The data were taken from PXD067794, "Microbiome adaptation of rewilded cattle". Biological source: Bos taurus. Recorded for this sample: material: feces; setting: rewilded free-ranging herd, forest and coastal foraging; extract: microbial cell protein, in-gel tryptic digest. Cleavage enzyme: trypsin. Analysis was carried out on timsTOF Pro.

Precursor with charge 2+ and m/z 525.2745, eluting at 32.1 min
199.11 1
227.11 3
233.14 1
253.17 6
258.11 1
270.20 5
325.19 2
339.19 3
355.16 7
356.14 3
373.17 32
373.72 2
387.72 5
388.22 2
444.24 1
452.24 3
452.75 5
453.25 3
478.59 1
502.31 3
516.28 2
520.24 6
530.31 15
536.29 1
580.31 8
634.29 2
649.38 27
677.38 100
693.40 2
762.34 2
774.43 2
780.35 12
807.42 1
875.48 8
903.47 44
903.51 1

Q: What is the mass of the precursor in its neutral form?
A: 1048.534 Da, from (m/z − 1.00728) × 2.

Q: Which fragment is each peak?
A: {"y3": 373.17, "y4": 520.24, "y6": 780.35, "b2": 270.20, "b4": 530.31, "b5": 677.38, "b5^2": 339.19, "b6": 774.43, "b6^2": 387.72, "b7": 903.47, "b7^2": 452.24, "y2-H2O": 258.11, "y3-H2O": 355.16, "y3-NH3": 356.14, "y6-H2O": 762.34, "b2-NH3": 253.17, "a4": 502.31, "a5": 649.38, "a7": 875.48, "int. PYFPE": 634.29}

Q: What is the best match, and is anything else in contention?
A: IRPYFPEQ (confidence 0.99)